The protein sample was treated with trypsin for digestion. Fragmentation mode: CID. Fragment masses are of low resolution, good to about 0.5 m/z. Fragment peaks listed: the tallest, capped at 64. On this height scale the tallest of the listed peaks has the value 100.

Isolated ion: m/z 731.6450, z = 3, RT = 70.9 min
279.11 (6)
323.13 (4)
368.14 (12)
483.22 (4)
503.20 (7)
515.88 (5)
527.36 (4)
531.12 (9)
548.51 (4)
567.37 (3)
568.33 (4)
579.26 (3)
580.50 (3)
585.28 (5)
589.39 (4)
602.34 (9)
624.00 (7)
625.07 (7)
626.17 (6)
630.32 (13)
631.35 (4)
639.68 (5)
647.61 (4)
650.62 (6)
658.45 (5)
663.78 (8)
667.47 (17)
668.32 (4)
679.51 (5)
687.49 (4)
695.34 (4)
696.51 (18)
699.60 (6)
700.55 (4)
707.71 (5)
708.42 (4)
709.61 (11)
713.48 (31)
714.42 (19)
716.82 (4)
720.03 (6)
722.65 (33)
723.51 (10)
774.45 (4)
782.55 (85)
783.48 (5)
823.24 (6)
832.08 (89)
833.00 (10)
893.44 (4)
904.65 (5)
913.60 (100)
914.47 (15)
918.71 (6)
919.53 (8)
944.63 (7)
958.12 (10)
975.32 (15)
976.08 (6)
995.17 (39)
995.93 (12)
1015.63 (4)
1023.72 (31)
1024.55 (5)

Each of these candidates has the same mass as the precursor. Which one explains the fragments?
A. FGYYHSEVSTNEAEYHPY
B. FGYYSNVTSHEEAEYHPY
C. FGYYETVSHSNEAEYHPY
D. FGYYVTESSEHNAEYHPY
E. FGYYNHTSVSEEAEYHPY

D

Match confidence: very high
What each peak is: 279.11 is y2; 368.14 is b3; 531.12 is b4; 579.26 is y4; 602.34 is a5; 630.32 is b5; 631.35 is b5 iso1; 663.78 is y16+++; 667.47 is y11++; 782.55 is y13++; 832.08 is y14++; 893.44 is y7; 913.60 is y15++; 958.12 is b16++; 995.17 is y16++; 1023.72 is y17++